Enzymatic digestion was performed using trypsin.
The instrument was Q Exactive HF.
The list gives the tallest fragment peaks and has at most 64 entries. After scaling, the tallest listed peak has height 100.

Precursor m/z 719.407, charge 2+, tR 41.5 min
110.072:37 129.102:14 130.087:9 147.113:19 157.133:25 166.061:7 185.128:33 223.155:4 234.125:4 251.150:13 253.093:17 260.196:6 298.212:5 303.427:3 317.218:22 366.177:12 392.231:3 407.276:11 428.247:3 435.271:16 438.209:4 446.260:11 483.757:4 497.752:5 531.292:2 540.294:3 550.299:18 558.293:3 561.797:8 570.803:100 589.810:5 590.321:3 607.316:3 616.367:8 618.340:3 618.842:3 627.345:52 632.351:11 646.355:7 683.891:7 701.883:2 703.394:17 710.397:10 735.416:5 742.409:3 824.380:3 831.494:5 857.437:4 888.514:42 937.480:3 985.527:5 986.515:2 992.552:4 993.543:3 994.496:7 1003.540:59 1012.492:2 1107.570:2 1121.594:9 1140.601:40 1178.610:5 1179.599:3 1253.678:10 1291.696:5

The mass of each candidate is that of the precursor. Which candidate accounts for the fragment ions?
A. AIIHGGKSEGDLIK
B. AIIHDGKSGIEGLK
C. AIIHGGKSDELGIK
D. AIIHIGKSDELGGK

Chosen: B (AIIHDGKSGIEGLK).

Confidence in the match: firm, 99%
Interpreted peaks: [(110.072, "imm H"), (129.102, "y1-H2O"), (130.087, "y1-NH3"), (147.113, "y1"), (157.133, "a2"), (185.128, "b2"), (223.155, "internal IH-CO"), (251.150, "internal IH"), (253.093, "internal HD"), (260.196, "y2"), (298.212, "b3"), (317.218, "y3"), (366.177, "internal IHD"), (407.276, "a4"), (428.247, "y4-H2O"), (435.271, "b4"), (438.209, "internal HDGK"), (446.260, "y4"), (550.299, "b5"), (561.797, "y11-H2O++"), (570.803, "y11++"), (589.810, "b12++"), (607.316, "b6"), (616.367, "y6"), (618.340, "y12-H2O++"), (618.842, "y12-H2O++ isotope"), (627.345, "y12++"), (646.355, "b13++"), (683.891, "y13++"), (703.394, "y7"), (710.397, "parent-H2O++"), (735.416, "b7"), (831.494, "y8"), (888.514, "y9"), (985.527, "y10-H2O"), (986.515, "y10-NH3"), (992.552, "b10"), (1003.540, "y10"), (1121.594, "b11"), (1140.601, "y11"), (1178.610, "b12"), (1253.678, "y12"), (1291.696, "b13")]